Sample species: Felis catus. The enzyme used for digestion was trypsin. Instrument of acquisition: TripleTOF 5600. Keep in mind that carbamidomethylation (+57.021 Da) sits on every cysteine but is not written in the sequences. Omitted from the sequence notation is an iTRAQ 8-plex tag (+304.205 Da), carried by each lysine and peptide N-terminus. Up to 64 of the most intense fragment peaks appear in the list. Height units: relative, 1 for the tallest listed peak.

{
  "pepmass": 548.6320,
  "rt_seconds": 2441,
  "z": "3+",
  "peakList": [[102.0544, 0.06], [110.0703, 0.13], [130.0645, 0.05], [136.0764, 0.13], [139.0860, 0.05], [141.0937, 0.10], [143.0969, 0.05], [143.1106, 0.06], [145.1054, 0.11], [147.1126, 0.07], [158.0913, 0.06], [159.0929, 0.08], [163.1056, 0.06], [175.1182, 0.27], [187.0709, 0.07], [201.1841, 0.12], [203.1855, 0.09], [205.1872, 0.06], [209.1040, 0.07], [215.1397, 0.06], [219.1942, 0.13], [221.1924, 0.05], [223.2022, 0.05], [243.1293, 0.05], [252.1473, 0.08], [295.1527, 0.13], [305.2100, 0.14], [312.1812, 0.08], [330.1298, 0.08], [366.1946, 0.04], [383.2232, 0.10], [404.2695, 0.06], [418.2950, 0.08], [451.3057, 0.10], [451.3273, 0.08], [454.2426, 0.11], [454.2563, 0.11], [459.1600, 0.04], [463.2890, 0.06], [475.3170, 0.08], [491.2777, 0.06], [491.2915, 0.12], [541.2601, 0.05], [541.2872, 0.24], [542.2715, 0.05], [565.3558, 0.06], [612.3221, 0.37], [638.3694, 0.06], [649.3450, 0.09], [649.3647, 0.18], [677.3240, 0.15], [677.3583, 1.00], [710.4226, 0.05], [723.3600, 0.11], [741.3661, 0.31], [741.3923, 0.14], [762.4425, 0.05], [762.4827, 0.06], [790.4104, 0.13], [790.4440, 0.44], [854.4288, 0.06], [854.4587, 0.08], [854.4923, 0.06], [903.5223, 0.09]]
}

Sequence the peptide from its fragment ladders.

Converting the precursor at m/z 548.6320 (3+) to neutral mass gives 1642.874 Da.

y-ion ladder, read starting at the C-terminus, from H2O plus a proton (19.018):
y1 175.1182: +156.1004 = R
y2 312.1812: +137.0630 = H
y4 454.2563: +142.0751 = perhaps A + A
y5 541.2872: +87.0309 = S
y6 612.3221: +71.0349 = A
y7 741.3661: +129.0440 = E
y8 854.4587: +113.0926 = L/I
Intact peptide (MH+) less the final y ion: 789.42 = a stretch of undetermined residues

b series, read from the N-terminus, starting from a proton (1.007):
b1 491.2915: +490.2842 = W with the terminal +304.21
b 677.3583: +186.0668 = a mass that would fit W, or A + D, or E + G
b 790.4440: +113.0857 = L/I
b 903.5223: +113.0783 = L/I

That gives W[gap 186.0668]LLEAS[gap 142.0751]HR; these steps do not settle the rest. I and L are not distinguished.

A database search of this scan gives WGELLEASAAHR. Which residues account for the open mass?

186.0668: GE, 186.064 by calculation
142.0751: AA, 142.074 by calculation
The peptide's calculated mass is 1642.873 Da.

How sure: confident
Annotation:
175.1182 → y1
312.1812 → y2
454.2563 → y4
541.2872 → y5
612.3221 → y6
741.3661 → y7
854.4587 → y8
491.2915 → b1
677.3583 → b3
790.4440 → b4
903.5223 → b5
158.0913 → y1-NH3
295.1527 → y2-NH3
366.1946 → y3-NH3
723.3600 → y7-H2O
463.2890 → a1
649.3647 → a3
762.4425 → a4
187.0709 → internal-GE
209.1040 → internal-AH
102.0544 → imm E
110.0703 → imm H
159.0929 → imm W